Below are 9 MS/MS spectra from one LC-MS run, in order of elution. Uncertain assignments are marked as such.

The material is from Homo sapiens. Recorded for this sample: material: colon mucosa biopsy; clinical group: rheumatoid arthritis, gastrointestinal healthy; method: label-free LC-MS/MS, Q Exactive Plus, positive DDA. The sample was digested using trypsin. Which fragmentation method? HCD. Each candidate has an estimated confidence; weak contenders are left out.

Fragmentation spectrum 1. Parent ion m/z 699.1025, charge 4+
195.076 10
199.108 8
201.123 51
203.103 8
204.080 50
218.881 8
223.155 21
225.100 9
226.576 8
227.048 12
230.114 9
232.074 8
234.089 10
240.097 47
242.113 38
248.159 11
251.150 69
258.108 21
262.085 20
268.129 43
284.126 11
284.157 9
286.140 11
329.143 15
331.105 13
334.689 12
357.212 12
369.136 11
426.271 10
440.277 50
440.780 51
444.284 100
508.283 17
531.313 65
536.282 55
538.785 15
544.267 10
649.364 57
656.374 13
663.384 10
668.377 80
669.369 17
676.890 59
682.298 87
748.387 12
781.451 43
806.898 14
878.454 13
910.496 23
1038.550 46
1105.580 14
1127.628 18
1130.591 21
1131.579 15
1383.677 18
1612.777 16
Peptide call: ISTC(cam)APSTLHITQNTEQELHSPTVK with an M+1 precursor
Conf.: 45%
Could also be: ISTC(cam)APSTLHITQN(deam)TEQELHSPTVK, probability 35%; none of these, probability 20%
Deamidation and a 13C precursor both add about 1 Da.
Fragment assignments (best match):
195.076 10 n/a
199.108 8 n/a
201.123 51 b2
203.103 8 n/a
204.080 50 n/a
218.881 8 n/a
223.155 21 n/a
225.100 9 n/a
226.576 8 n/a
227.048 12 n/a
230.114 9 n/a
232.074 8 n/a
234.089 10 n/a
240.097 47 n/a
242.113 38 n/a
248.159 11 n/a
251.150 69 n/a
258.108 21 n/a
262.085 20 n/a
268.129 43 int. PST-H2O
284.126 11 n/a
284.157 9 b3-H2O
286.140 11 int. PST
329.143 15 n/a
331.105 13 n/a
334.689 12 y6²⁺
357.212 12 n/a
369.136 11 n/a
426.271 10 y4-H2O
440.277 50 n/a
440.780 51 n/a
444.284 100 y4
508.283 17 n/a
531.313 65 y5
536.282 55 int. PSTLH
538.785 15 n/a
544.267 10 n/a
649.364 57 int. PSTLHI
656.374 13 n/a
663.384 10 n/a
668.377 80 y6
669.369 17 n/a
676.890 59 n/a
682.298 87 n/a
748.387 12 n/a
781.451 43 y7
806.898 14 n/a
878.454 13 n/a
910.496 23 y8
1038.550 46 y9
1105.580 14 n/a
1127.628 18 n/a
1130.591 21 y20²⁺
1131.579 15 n/a
1383.677 18 n/a
1612.777 16 n/a

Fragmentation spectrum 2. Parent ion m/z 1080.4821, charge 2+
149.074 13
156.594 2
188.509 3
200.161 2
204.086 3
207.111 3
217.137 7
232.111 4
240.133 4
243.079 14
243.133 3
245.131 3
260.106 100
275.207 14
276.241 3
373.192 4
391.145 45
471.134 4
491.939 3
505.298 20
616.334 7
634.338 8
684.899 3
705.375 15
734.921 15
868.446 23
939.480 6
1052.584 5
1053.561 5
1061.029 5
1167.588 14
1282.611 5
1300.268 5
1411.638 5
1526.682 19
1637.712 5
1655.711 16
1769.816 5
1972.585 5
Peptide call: MQMLEDEDDLAYAETEKK with an M+1 precursor
Conf.: 90%
Mods: none | Elemental formula: C90H143N21O36S2 | Theoretical neutral mass: 2157.9446 Da | Bond coverage: 12 of 17 | From protein: Cytoplasmic dynein 1 heavy chain 1 (DYNC1H1, Q14204) | Location: 4346-4363 | Taxon: Homo sapiens
Fragment assignments:
149.074 13 n/a
156.594 2 n/a
188.509 3 n/a
200.161 2 n/a
204.086 3 n/a
207.111 3 n/a
217.137 7 int. ML-CO
232.111 4 a2
240.133 4 n/a
243.079 14 b2-NH3
243.133 3 int. LE
245.131 3 int. ML
260.106 100 b2
275.207 14 y2
276.241 3 n/a
373.192 4 int. QML
391.145 45 b3
471.134 4 n/a
491.939 3 n/a
505.298 20 y4
616.334 7 y5-H2O
634.338 8 y5
684.899 3 n/a
705.375 15 y6
734.921 15 n/a
868.446 23 y7
939.480 6 y8
1052.584 5 n/a
1053.561 5 n/a
1061.029 5 n/a
1167.588 14 y10
1282.611 5 y11
1300.268 5 n/a
1411.638 5 n/a
1526.682 19 y13
1637.712 5 y14-H2O
1655.711 16 y14
1769.816 5 n/a
1972.585 5 n/a

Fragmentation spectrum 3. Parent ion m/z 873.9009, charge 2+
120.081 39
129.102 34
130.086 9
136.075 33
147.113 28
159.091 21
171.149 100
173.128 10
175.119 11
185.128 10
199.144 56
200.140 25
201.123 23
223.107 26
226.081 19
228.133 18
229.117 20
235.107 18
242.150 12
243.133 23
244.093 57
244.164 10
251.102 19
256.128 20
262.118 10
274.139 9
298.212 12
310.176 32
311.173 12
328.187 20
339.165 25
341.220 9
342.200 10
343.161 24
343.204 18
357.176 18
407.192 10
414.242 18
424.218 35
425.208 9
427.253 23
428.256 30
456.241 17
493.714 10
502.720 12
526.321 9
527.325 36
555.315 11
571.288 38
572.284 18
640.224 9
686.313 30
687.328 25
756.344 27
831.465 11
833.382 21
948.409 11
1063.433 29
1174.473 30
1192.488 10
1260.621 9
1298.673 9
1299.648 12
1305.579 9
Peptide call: VVENLQ(deam)DDFDFNYK
Conf.: 80%
Could also be: VVENLQDDFDFNYK with an M+1 precursor, probability 10%
Deamidation and a 13C precursor both add about 1 Da.
From protein: Signal transducer and activator of transcription 3 (STAT3, P40763) | Location: 164-177 | Taxon: Homo sapiens
Fragment assignments (best match):
120.081 39 imm. F
129.102 34 y1-H2O
130.086 9 y1-NH3
136.075 33 imm. Y
147.113 28 y1
159.091 21 n/a
171.149 100 a2
173.128 10 n/a
175.119 11 n/a
185.128 10 n/a
199.144 56 b2
200.140 25 int. NL-CO
201.123 23 int. VE-CO
223.107 26 n/a
226.081 19 int. EN-H2O
228.133 18 int. NL
229.117 20 int. VE
235.107 18 n/a
242.150 12 n/a
243.133 23 int. LQ(deam)
244.093 57 int. EN
244.164 10 n/a
251.102 19 n/a
256.128 20 n/a
262.118 10 int. FN
274.139 9 n/a
298.212 12 n/a
310.176 32 y2
311.173 12 n/a
328.187 20 b3
339.165 25 int. ENL-H2O
341.220 9 n/a
342.200 10 n/a
343.161 24 int. VEN
343.204 18 n/a
357.176 18 int. ENL
407.192 10 y3-NH3
414.242 18 n/a
424.218 35 y3
425.208 9 b4-NH3
427.253 23 n/a
428.256 30 n/a
456.241 17 n/a
493.714 10 n/a
502.720 12 n/a
526.321 9 n/a
527.325 36 n/a
555.315 11 b5
571.288 38 y4
572.284 18 n/a
640.224 9 n/a
686.313 30 y5
687.328 25 n/a
756.344 27 n/a
831.465 11 n/a
833.382 21 y6
948.409 11 y7
1063.433 29 y8
1174.473 30 y9-H2O
1192.488 10 y9
1260.621 9 n/a
1298.673 9 n/a
1299.648 12 n/a
1305.579 9 n/a

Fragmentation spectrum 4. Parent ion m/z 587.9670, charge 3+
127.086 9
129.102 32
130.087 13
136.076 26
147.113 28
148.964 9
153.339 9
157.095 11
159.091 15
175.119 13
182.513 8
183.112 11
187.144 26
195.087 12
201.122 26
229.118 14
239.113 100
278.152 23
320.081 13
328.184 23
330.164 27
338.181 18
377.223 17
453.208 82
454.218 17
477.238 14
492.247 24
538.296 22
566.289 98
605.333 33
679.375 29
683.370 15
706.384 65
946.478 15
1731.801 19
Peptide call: THVDILNDFTLDVMK with an M+1 precursor
Conf.: 90%
Mods: none | Elemental formula: C78H125N19O25S | Theoretical neutral mass: 1759.8815 Da | Bond coverage: 11 of 14 | From protein: Uridine 5'-monophosphate synthase (UMPS, P11172) | Location: 282-296 | Taxon: Homo sapiens
Fragment assignments:
127.086 9 n/a
129.102 32 y1-H2O
130.087 13 y1-NH3
136.076 26 n/a
147.113 28 y1
148.964 9 n/a
153.339 9 n/a
157.095 11 n/a
159.091 15 n/a
175.119 13 n/a
182.513 8 n/a
183.112 11 n/a
187.144 26 n/a
195.087 12 n/a
201.122 26 int. DI-CO
229.118 14 int. DI
239.113 100 b2
278.152 23 y2
320.081 13 n/a
328.184 23 int. VDI
330.164 27 int. TLD
338.181 18 b3
377.223 17 y3
453.208 82 b4
454.218 17 n/a
477.238 14 n/a
492.247 24 y4
538.296 22 a5
566.289 98 b5
605.333 33 y5
679.375 29 b6
683.370 15 n/a
706.384 65 y6
946.478 15 n/a
1731.801 19 n/a

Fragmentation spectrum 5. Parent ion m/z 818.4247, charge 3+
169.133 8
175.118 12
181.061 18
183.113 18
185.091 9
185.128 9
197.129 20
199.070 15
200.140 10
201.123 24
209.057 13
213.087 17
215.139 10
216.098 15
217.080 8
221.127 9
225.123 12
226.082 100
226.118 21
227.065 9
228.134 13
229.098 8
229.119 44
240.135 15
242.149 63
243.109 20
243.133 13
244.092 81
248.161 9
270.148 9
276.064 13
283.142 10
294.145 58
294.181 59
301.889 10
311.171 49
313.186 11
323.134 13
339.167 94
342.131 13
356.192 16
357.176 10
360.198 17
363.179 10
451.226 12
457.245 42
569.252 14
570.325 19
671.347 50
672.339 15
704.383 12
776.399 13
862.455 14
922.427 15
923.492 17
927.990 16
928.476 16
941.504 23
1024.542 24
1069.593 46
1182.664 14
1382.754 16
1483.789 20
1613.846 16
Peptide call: ENLQLNQETEAIKEELLYFK with an M+1 precursor
Conf.: 90%
Mods: none | Elemental formula: C110H174N26O37 | Theoretical neutral mass: 2451.2533 Da | Bond coverage: 11 of 19 | From protein: N-acetyltaurine hydrolase (PTER, Q96BW5) | Location: 69-88 | Taxon: Homo sapiens
Fragment assignments:
169.133 8 n/a
175.118 12 n/a
181.061 18 n/a
183.113 18 n/a
185.091 9 n/a
185.128 9 int. AI
197.129 20 n/a
199.070 15 n/a
200.140 10 int. NL-CO
201.123 24 n/a
209.057 13 n/a
213.087 17 n/a
215.139 10 int. EL-CO
216.098 15 a2
217.080 8 n/a
221.127 9 n/a
225.123 12 int. EL-H2O
226.082 100 b2-H2O
226.118 21 n/a
227.065 9 b2-NH3
228.134 13 int. NL
229.098 8 n/a
229.119 44 n/a
240.135 15 n/a
242.149 63 int. LQ
243.109 20 int. NQ
243.133 13 int. EL
244.092 81 b2
248.161 9 n/a
270.148 9 n/a
276.064 13 n/a
283.142 10 n/a
294.145 58 n/a
294.181 59 y2
301.889 10 n/a
311.171 49 n/a
313.186 11 n/a
323.134 13 n/a
339.167 94 b3-H2O
342.131 13 n/a
356.192 16 int. NLQ
357.176 10 b3
360.198 17 n/a
363.179 10 n/a
451.226 12 n/a
457.245 42 y3
569.252 14 n/a
570.325 19 y4
671.347 50 n/a
672.339 15 n/a
704.383 12 n/a
776.399 13 n/a
862.455 14 y14-NH3²⁺
922.427 15 n/a
923.492 17 y7-H2O
927.990 16 y15²⁺
928.476 16 n/a
941.504 23 y7
1024.542 24 n/a
1069.593 46 y8
1182.664 14 y9
1382.754 16 y11
1483.789 20 y12
1613.846 16 n/a

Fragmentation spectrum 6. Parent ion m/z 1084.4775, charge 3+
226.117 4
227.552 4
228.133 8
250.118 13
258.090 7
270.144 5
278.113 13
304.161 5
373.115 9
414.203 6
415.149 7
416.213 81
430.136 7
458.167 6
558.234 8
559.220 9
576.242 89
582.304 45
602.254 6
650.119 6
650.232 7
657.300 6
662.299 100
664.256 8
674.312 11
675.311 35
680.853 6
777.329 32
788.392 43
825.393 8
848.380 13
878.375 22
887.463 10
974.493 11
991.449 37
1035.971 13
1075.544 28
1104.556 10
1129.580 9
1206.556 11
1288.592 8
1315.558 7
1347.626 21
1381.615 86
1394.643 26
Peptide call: NYDGDVQ(deam)SDSVAQGYGSLGMMTSVLVC(cam)PDGK
Conf.: 45%
Could also be: NYDGDVQSDSVAQ(deam)GYGSLGMMTSVLVC(cam)PDGK, probability 25%; NYDGDVQSDSVAQGYGSLGMMTSVLVC(cam)PDGK with an M+1 precursor, probability 20%
From protein: Isocitrate dehydrogenase [NADP] cytoplasmic (IDH1, O75874) | Location: 271-301 | Taxon: Homo sapiens
Fragment assignments (best match):
226.117 4 n/a
227.552 4 n/a
228.133 8 n/a
250.118 13 a2
258.090 7 int. C(cam)P
270.144 5 n/a
278.113 13 b2
304.161 5 n/a
373.115 9 int. C(cam)PD
414.203 6 n/a
415.149 7 n/a
416.213 81 y4
430.136 7 int. C(cam)PDG
458.167 6 n/a
558.234 8 y5-H2O
559.220 9 y5-NH3
576.242 89 y5
582.304 45 n/a
602.254 6 n/a
650.119 6 n/a
650.232 7 n/a
657.300 6 y6-H2O
662.299 100 n/a
664.256 8 b6
674.312 11 n/a
675.311 35 y6
680.853 6 n/a
777.329 32 n/a
788.392 43 y7
825.393 8 n/a
848.380 13 n/a
878.375 22 n/a
887.463 10 y8
974.493 11 y9
991.449 37 n/a
1035.971 13 n/a
1075.544 28 y10
1104.556 10 n/a
1129.580 9 n/a
1206.556 11 n/a
1288.592 8 n/a
1315.558 7 n/a
1347.626 21 n/a
1381.615 86 n/a
1394.643 26 y13
Probable co-eluting peptide: GLFDEEMNEILTDPSDDTK, charge 2, m/z 1084.98; its peaks: y6 at 662.299, y7 at 777.329, y8 at 878.375, y9 at 991.449, y12 at 1347.626

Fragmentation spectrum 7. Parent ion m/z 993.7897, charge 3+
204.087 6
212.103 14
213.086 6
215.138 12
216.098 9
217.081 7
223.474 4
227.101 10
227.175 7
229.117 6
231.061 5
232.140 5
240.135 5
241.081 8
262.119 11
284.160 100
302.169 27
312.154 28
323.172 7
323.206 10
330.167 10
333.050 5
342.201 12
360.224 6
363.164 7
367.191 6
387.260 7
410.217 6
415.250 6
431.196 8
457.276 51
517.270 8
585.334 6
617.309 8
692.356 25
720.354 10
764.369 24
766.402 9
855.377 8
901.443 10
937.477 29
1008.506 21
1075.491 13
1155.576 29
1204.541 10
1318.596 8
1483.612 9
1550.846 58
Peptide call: STLIDTLFNTNFEDYESSHFC(cam)PNVK with an M+1 precursor
Conf.: 90%
Mods: carbamidomethylation on C21 | Elemental formula: C132H192N32O45S | Theoretical neutral mass: 2977.3440 Da | Bond coverage: 9 of 24 | From protein: Septin-10 (SEPTIN10, Q9P0V9) | Location: 80-104 | Taxon: Homo sapiens
Fragment assignments:
204.087 6 n/a
212.103 14 n/a
213.086 6 n/a
215.138 12 n/a
216.098 9 n/a
217.081 7 n/a
223.474 4 n/a
227.101 10 n/a
227.175 7 n/a
229.117 6 n/a
231.061 5 n/a
232.140 5 n/a
240.135 5 n/a
241.081 8 n/a
262.119 11 n/a
284.160 100 b3-H2O
302.169 27 b3
312.154 28 int. IDT-H2O
323.172 7 n/a
323.206 10 n/a
330.167 10 int. IDT
333.050 5 n/a
342.201 12 int. LID
360.224 6 y3
363.164 7 int. FNT
367.191 6 n/a
387.260 7 a4
410.217 6 n/a
415.250 6 b4
431.196 8 n/a
457.276 51 y4
517.270 8 n/a
585.334 6 n/a
617.309 8 y5
692.356 25 n/a
720.354 10 n/a
764.369 24 y6
766.402 9 n/a
855.377 8 n/a
901.443 10 y7
937.477 29 n/a
1008.506 21 n/a
1075.491 13 y9
1155.576 29 n/a
1204.541 10 y10
1318.596 8 n/a
1483.612 9 n/a
1550.846 58 n/a

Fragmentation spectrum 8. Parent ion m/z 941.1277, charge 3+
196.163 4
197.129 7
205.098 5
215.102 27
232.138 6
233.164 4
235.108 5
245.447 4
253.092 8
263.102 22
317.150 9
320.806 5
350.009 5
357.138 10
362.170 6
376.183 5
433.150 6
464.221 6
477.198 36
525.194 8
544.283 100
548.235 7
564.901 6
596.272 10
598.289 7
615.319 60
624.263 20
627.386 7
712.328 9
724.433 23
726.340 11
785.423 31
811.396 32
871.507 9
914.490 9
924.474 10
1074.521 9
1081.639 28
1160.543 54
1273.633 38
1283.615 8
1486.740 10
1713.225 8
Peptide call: DVFDFIPGSDQLNVISC(cam)QGLAPSQGR with an M+1 precursor
Conf.: 90%
Mods: carbamidomethylation on C17 | Elemental formula: C122H190N34O41S | Theoretical neutral mass: 2819.3548 Da | Bond coverage: 11 of 25 | From protein: Collagen alpha-1(VI) chain (COL6A1, P12109) | Location: 758-783 | Taxon: Homo sapiens
Fragment assignments:
196.163 4 n/a
197.129 7 n/a
205.098 5 n/a
215.102 27 b2
232.138 6 y2
233.164 4 n/a
235.108 5 int. FD-CO
245.447 4 n/a
253.092 8 n/a
263.102 22 int. FD
317.150 9 n/a
320.806 5 n/a
350.009 5 n/a
357.138 10 int. PGSD
362.170 6 b3
376.183 5 int. DFI
433.150 6 int. SC(cam)QG
464.221 6 n/a
477.198 36 b4
525.194 8 n/a
544.283 100 y5
548.235 7 n/a
564.901 6 n/a
596.272 10 a5
598.289 7 y6-NH3
615.319 60 y6
624.263 20 b5
627.386 7 n/a
712.328 9 n/a
724.433 23 n/a
726.340 11 n/a
785.423 31 y8
811.396 32 n/a
871.507 9 n/a
914.490 9 n/a
924.474 10 n/a
1074.521 9 n/a
1081.639 28 n/a
1160.543 54 y11
1273.633 38 y12
1283.615 8 n/a
1486.740 10 y14
1713.225 8 n/a

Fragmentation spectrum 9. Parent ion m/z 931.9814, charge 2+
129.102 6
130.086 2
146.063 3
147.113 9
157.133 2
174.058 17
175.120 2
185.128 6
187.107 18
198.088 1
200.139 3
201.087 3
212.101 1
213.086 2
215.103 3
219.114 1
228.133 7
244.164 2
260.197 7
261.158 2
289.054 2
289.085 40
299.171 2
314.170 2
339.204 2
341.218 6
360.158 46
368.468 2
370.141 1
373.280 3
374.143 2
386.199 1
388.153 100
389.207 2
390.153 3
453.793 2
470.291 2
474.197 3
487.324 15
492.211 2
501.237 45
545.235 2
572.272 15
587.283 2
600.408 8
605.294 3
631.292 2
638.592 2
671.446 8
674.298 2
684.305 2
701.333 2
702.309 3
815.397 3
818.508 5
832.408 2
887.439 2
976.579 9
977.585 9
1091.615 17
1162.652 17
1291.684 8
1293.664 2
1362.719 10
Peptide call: (carb)-MDVLAEANGTFALNLLK
Conf.: 90%
Mods: carbamylation on the N-terminus | Elemental formula: C82H135N21O26S | Theoretical neutral mass: 1861.9608 Da | Bond coverage: 9 of 16 | From protein: Serpin B6 (SERPINB6, P35237) | Location: 1-17 | Taxon: Homo sapiens
Fragment assignments:
129.102 6 y1-H2O
130.086 2 y1-NH3
146.063 3 n/a
147.113 9 y1
157.133 2 n/a
174.058 17 n/a
175.120 2 n/a
185.128 6 n/a
187.107 18 n/a
198.088 1 n/a
200.139 3 n/a
201.087 3 n/a
212.101 1 n/a
213.086 2 n/a
215.103 3 n/a
219.114 1 n/a
228.133 7 n/a
244.164 2 n/a
260.197 7 y2
261.158 2 n/a
289.054 2 n/a
289.085 40 n/a
299.171 2 n/a
314.170 2 n/a
339.204 2 n/a
341.218 6 n/a
360.158 46 n/a
368.468 2 n/a
370.141 1 n/a
373.280 3 y3
374.143 2 n/a
386.199 1 n/a
388.153 100 n/a
389.207 2 n/a
390.153 3 n/a
453.793 2 n/a
470.291 2 y4-NH3
474.197 3 n/a
487.324 15 y4
492.211 2 n/a
501.237 45 n/a
545.235 2 n/a
572.272 15 n/a
587.283 2 n/a
600.408 8 y5
605.294 3 n/a
631.292 2 n/a
638.592 2 n/a
671.446 8 y6
674.298 2 n/a
684.305 2 b6-H2O
701.333 2 n/a
702.309 3 b6
815.397 3 n/a
818.508 5 y7
832.408 2 n/a
887.439 2 n/a
976.579 9 y9
977.585 9 y9 iso1
1091.615 17 n/a
1162.652 17 n/a
1291.684 8 n/a
1293.664 2 n/a
1362.719 10 n/a